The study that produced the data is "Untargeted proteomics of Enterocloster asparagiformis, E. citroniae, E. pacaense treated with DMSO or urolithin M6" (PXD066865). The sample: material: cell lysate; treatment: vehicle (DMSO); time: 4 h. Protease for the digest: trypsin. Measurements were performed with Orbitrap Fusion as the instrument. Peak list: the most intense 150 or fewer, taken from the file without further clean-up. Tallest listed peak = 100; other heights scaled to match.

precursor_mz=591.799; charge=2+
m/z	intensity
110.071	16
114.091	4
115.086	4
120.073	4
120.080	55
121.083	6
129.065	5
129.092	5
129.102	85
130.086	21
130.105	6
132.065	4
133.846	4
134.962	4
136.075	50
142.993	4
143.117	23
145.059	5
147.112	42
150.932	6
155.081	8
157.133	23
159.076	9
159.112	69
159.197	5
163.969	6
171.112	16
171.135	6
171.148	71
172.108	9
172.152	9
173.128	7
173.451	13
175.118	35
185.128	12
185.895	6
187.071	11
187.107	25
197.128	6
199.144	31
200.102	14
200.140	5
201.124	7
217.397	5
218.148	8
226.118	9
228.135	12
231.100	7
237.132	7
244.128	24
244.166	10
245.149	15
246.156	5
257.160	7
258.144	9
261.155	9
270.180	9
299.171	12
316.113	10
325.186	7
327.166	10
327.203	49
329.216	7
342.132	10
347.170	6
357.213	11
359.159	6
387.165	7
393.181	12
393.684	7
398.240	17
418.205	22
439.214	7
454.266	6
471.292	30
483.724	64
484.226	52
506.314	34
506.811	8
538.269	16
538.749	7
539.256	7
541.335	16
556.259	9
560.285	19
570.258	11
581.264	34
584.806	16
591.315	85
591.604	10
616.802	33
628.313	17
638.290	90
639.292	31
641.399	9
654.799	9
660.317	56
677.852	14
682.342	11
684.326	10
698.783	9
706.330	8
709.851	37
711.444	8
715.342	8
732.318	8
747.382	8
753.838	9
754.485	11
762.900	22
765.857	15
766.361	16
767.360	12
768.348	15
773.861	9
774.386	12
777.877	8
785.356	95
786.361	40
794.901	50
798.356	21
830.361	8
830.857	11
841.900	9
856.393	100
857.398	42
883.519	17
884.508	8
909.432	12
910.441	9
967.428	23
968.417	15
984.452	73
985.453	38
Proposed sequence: VVQAFGYQDR
Estimated confidence: 0.99
PTMs: none; Monoisotopic mass: 1181.5829 Da; Matched intensity: 42%; Organism: [Clostridium] asparagiforme; Order not shown by the fragments: Q8-D9
Ion assignments: 856.393 is y7, 785.356 is y6, 638.290 is y5, 984.452 is y8, 171.148 is a2, 483.724 is y8-H2O(2+), 120.080 is F immonium, 484.226 is y8-H2O(2+)+i, 136.075 is Y immonium, 327.203 is b3, 857.398 is y7+i, 786.361 is y6+i, 985.453 is y8+i, 175.118 is y1, 581.264 is y4, 199.144 is b2, 639.292 is y5+i, 967.428 is y8-NH3, 418.205 is y3, 398.240 is b4, 393.181 is y6(2+), 299.171 is internal VQA, 172.152 is a2+i, 747.382 is b7-H2O, 393.684 is y6(2+)+i, 121.083 is F immonium+i, 347.170 is internal QAF